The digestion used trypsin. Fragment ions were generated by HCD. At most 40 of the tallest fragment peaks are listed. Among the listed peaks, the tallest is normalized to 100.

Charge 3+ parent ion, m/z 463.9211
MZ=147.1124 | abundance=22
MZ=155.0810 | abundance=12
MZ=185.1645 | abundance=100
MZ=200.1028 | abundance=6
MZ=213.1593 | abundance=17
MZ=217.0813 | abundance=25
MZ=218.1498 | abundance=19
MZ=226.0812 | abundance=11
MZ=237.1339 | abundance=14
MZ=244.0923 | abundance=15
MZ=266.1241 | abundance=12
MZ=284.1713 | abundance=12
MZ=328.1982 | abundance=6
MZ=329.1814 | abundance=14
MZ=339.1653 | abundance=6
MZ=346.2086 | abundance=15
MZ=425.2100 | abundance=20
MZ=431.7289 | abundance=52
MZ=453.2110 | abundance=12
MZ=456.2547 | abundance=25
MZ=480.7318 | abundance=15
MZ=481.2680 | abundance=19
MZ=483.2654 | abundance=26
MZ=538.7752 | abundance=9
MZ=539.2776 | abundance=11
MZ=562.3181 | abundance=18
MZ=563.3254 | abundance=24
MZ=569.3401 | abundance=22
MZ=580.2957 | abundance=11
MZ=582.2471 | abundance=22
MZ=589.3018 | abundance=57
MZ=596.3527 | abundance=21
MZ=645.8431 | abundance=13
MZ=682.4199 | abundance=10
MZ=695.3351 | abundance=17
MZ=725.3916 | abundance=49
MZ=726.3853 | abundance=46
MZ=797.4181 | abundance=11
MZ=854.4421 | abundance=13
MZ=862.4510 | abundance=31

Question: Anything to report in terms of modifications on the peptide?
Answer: No.

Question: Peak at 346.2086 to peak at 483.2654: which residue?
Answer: The match is histidine (H): gap 137.0568, residue mass 137.0589.

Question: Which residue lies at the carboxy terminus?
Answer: Residue: lysine (K).

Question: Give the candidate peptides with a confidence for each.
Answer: VITDVHEIHQAK
Est. probability: 0.99

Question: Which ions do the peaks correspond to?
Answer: y1 147.11, y2 218.15, y3 346.21, y4 483.27, y5 596.35, y6 725.39, y7 862.45, y7²⁺ 431.73, y8²⁺ 481.27, y9²⁺ 538.78, y10²⁺ 589.30, y11²⁺ 645.84, b2 213.16, y3-H2O 328.20, y3-NH3 329.18, y10-H2O²⁺ 580.30, a2 185.16, int QA 200.10, int TD 217.08, int VH 237.13, int HQ 266.12, int TDVH 453.21, y9²⁺ iso1 539.28

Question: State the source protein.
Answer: 2-dehydro-3-deoxyphosphooctonate aldolase (kdsA, P61653, Bdellovibrio bacteriovorus), residues 96 to 107.

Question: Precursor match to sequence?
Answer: A theoretical m/z of 463.9210 puts the error at +0.2 ppm.